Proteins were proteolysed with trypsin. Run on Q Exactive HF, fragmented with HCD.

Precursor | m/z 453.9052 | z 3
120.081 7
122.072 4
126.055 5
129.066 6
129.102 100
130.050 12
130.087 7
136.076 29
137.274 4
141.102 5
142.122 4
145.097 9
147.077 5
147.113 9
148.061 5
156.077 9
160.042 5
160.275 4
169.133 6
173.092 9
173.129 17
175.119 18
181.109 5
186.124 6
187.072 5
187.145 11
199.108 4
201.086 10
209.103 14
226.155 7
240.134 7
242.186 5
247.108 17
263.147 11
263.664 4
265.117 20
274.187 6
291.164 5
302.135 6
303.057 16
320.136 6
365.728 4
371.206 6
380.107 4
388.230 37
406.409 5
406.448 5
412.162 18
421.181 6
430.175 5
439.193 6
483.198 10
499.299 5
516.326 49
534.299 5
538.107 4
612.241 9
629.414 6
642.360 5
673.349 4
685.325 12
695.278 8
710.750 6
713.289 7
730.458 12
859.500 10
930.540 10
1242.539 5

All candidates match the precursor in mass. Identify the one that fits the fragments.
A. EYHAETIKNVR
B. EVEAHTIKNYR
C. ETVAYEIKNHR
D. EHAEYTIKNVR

The answer is A. Count the b and y ions that match: 11 for A, 1 for B, 1 for C and 7 for D.

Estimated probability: 99%
Ions assigned: 136.076 -> Y immonium, 175.119 -> y1, 265.117 -> a2, 274.187 -> y2, 302.135 -> internal AET, 365.728 -> y6(2+), 371.206 -> y3-NH3, 388.230 -> y3, 412.162 -> b3-H2O, 430.175 -> b3, 439.193 -> internal HAET, 483.198 -> b4-H2O, 499.299 -> y4-NH3, 516.326 -> y4, 534.299 -> y9(2+), 612.241 -> b5-H2O, 629.414 -> y5, 713.289 -> b6-H2O, 730.458 -> y6, 859.500 -> y7, 930.540 -> y8